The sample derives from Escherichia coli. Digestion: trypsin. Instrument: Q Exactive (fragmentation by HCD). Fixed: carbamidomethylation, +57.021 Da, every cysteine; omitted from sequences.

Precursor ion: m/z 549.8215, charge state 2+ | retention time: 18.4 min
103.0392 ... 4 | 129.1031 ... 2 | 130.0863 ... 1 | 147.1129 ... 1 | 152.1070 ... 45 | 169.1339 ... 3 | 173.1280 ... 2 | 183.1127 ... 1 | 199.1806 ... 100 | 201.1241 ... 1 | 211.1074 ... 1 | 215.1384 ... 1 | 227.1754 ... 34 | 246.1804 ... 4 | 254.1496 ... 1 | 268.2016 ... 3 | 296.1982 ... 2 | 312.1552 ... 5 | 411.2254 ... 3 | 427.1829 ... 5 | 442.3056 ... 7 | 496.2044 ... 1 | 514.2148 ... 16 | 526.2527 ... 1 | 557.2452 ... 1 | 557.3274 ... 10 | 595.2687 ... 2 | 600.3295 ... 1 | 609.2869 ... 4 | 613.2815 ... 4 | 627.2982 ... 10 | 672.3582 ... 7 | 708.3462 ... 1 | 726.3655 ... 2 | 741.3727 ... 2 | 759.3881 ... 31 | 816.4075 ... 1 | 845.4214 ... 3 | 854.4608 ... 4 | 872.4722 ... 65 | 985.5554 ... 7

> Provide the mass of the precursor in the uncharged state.
1097.628 Da, found by subtracting 1.00728 from the m/z and multiplying the difference by 2.

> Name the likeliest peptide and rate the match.
IILSDDK[+68.0262]VK (confidence 99%)

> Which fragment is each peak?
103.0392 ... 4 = n/a | 129.1031 ... 2 = y1-H2O | 130.0863 ... 1 = y1-NH3 | 147.1129 ... 1 = y1 | 152.1070 ... 45 = n/a | 169.1339 ... 3 = n/a | 173.1280 ... 2 = LS-CO internal | 183.1127 ... 1 = LS-H2O internal | 199.1806 ... 100 = a2 | 201.1241 ... 1 = LS internal | 211.1074 ... 1 = n/a | 215.1384 ... 1 = n/a | 227.1754 ... 34 = b2 | 246.1804 ... 4 = y2 | 254.1496 ... 1 = n/a | 268.2016 ... 3 = K[+68.0262]V-CO internal | 296.1982 ... 2 = K[+68.0262]V internal | 312.1552 ... 5 = DK[+68.0262] internal | 411.2254 ... 3 = DK[+68.0262]V internal | 427.1829 ... 5 = DDK[+68.0262] internal | 442.3056 ... 7 = y3 | 496.2044 ... 1 = n/a | 514.2148 ... 16 = SDDK[+68.0262] internal | 526.2527 ... 1 = DDK[+68.0262]V internal | 557.2452 ... 1 = n/a | 557.3274 ... 10 = y4 | 595.2687 ... 2 = n/a | 600.3295 ... 1 = n/a | 609.2869 ... 4 = n/a | 613.2815 ... 4 = n/a | 627.2982 ... 10 = n/a | 672.3582 ... 7 = y5 | 708.3462 ... 1 = n/a | 726.3655 ... 2 = n/a | 741.3727 ... 2 = y6-H2O | 759.3881 ... 31 = y6 | 816.4075 ... 1 = n/a | 845.4214 ... 3 = n/a | 854.4608 ... 4 = y7-H2O | 872.4722 ... 65 = y7 | 985.5554 ... 7 = y8

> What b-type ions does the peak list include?
b2.